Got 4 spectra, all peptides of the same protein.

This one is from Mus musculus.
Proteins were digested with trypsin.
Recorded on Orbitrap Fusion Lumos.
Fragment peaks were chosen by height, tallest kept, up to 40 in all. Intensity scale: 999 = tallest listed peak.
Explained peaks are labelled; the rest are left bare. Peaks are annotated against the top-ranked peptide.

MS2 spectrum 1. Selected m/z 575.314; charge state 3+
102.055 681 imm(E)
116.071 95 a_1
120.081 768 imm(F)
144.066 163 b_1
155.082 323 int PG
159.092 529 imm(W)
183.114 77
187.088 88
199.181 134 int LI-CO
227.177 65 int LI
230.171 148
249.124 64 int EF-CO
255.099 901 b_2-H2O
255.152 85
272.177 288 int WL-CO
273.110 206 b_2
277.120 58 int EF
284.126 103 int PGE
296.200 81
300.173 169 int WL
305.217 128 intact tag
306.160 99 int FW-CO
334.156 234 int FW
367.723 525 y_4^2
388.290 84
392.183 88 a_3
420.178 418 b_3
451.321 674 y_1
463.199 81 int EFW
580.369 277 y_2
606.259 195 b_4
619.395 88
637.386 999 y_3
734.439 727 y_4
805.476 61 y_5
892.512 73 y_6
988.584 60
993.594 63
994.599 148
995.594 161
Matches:
1. [+42.0106]-TEFWLISAPGEK[+304.2071] (confident)

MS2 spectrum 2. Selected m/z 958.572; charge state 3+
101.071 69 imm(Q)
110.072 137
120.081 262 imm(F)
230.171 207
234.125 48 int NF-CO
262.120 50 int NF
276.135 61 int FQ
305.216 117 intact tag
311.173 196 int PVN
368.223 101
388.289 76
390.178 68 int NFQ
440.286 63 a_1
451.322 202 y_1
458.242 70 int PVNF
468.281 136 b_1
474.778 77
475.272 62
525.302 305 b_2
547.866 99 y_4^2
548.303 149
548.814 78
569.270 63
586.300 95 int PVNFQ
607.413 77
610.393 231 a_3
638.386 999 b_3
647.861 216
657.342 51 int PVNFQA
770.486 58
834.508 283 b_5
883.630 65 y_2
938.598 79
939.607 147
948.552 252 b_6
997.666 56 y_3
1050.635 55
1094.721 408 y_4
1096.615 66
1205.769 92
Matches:
1. [+304.2071]-YGLPVNFQAMLLQPNK[+304.2071]K[+304.2071] (confident)

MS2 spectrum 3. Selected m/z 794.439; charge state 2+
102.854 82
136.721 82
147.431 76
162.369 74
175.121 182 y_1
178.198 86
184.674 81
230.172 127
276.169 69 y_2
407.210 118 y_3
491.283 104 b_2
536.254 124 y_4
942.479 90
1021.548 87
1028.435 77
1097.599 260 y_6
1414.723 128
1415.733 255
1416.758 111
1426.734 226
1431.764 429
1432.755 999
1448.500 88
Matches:
1. [+304.2071]-ADK[+304.2071]EEMTR (confident)

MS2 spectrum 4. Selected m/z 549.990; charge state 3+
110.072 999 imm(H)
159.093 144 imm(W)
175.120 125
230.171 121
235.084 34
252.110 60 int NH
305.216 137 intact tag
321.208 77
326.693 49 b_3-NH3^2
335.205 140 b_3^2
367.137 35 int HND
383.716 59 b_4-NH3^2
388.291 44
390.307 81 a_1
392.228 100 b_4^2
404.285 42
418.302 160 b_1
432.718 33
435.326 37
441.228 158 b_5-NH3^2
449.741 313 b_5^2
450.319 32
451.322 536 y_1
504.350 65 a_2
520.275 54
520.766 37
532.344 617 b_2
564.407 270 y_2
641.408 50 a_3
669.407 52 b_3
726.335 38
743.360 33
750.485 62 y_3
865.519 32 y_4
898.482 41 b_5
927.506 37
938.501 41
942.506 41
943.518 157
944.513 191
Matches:
1. [+304.2071]-LNHNDWIK[+304.2071] (confident)

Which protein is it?
V-type proton ATPase subunit C 1 (Atp6v1c1, Q9Z1G3).

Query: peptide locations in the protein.
TEFWLISAPGEK (2-13), LNHNDWIK (192-199), ADKEEMTR (260-267), YGLPVNFQAMLLQPNKK (310-326).

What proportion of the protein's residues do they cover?
Sequence coverage is 12% (45 of 382 residues).